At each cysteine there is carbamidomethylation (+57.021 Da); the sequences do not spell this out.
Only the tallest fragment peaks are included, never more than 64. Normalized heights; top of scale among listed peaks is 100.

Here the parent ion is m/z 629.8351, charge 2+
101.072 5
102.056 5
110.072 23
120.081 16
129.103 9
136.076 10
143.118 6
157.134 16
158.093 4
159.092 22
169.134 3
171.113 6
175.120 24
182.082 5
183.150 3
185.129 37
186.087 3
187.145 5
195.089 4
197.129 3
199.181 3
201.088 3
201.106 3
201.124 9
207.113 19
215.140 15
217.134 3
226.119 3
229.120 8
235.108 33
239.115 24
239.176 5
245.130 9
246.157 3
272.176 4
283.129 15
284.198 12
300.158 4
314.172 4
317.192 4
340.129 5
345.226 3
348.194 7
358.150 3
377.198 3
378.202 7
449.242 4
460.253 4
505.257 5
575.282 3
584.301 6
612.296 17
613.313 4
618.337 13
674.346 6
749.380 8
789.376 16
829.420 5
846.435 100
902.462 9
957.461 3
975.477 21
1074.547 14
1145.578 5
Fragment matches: 175.120 -> y_1; 246.157 -> y_2; 377.198 -> y_3; 505.257 -> y_4; 618.337 -> y_5; 749.380 -> y_6; 846.435 -> y_7; 975.477 -> y_8; 1074.547 -> y_9; 1145.578 -> y_10; 185.129 -> b_2; 284.198 -> b_3; 158.093 -> y_1-NH3; 957.461 -> y_8-H2O; 157.134 -> a_2; 143.118 -> internal AV-CO; 171.113 -> internal AV; 201.124 -> internal VE-CO; 229.120 -> internal VE; 300.158 -> internal AVE; 101.072 -> immonium Q; 102.056 -> immonium E
ID: LAVEPMLQMAR, secure
Modified residues: none; Chemical formula: C54H95N15O15S2; Calculated monoisotopic mass: 1257.6573 Da; Intensity explained: 47%; Bonds covered: 10 of 10; Measured neutral mass: 1257.656 Da; Stretches of unproven order: none

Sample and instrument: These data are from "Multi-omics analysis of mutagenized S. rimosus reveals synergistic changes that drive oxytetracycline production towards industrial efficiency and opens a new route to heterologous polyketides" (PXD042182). The sample originates from Streptomyces rimosus subsp. rimosus. Experimental condition: material: cells. Proteolysis: trypsin. The instrument in this experiment was Q Exactive HF. Processing: isotope clusters collapsed and converted to charge 1; other peaks left as measured.